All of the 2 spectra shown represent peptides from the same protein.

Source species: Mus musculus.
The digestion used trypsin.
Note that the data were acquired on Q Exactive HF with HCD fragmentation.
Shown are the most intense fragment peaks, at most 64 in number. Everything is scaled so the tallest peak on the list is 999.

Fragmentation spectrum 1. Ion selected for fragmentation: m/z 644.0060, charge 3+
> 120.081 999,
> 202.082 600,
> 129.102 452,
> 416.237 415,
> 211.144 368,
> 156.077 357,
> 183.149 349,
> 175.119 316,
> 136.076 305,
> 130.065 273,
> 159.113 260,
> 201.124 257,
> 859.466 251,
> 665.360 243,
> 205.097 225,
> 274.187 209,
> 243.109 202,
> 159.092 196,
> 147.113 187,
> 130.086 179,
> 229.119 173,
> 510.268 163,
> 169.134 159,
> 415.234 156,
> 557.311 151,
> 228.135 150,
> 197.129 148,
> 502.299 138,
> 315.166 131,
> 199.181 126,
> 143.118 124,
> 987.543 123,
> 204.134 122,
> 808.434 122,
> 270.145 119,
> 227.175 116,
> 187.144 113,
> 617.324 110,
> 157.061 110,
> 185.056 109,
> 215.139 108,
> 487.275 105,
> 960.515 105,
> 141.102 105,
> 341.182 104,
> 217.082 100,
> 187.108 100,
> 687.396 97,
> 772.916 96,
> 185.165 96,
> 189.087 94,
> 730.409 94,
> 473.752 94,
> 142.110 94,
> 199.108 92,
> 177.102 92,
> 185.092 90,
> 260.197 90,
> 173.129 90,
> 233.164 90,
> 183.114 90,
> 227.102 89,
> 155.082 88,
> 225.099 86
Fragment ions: 202.082 is b2+; 175.119 is y1+; 274.187 is y2+; 502.299 is y4+; 315.166 is b3+; 987.543 is y8+; 808.434 is y14++; 617.324 is y5+; 185.056 is b2-NH3+; 772.916 is y13++; 730.409 is y6+
Hits:
1. SNLASVEELKEIDVEVR | probable, 90%

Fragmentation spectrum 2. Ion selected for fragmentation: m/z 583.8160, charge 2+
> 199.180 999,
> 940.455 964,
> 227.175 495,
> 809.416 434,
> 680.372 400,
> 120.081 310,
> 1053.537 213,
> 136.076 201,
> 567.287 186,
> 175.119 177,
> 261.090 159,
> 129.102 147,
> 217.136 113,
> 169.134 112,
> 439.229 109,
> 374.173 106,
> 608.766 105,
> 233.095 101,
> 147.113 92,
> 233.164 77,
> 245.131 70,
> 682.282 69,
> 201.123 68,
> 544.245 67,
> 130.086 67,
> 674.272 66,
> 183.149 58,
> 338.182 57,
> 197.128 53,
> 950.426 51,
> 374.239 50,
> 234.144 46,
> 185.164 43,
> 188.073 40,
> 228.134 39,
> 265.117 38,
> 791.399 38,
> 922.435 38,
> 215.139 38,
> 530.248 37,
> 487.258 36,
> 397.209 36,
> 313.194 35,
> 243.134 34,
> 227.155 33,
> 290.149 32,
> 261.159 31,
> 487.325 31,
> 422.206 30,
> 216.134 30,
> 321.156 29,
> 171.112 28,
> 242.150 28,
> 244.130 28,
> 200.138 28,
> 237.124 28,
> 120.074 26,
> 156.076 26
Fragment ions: 199.180 is a2+; 940.455 is y7+; 227.175 is b2+; 809.416 is y6+; 680.372 is y5+; 1053.537 is y8+; 136.076 is imm. Y; 567.287 is y4+; 175.119 is y1+; 261.090 is int ME; 217.136 is int LM-CO; 439.229 is y3+; 374.173 is int LME; 233.095 is int ME-CO; 245.131 is int LM; 338.182 is y2+; 265.117 is int TY; 791.399 is y6-H2O+; 215.139 is int EL-CO; 487.258 is b4+; 243.134 is int EL; 422.206 is y3-NH3+; 321.156 is y2-NH3+; 242.150 is int LQ; 237.124 is int TY-CO
Hits:
1. ILMELQTYR | confident, 99%

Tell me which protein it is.
Pyruvate dehydrogenase E1 component subunit alpha, somatic form, mitochondrial (Pdha1, P35486).

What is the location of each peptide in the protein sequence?
ILMELQTYR (280-288), SNLASVEELKEIDVEVR (327-343).

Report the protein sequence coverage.
In residues: 26 of 390, or 7%.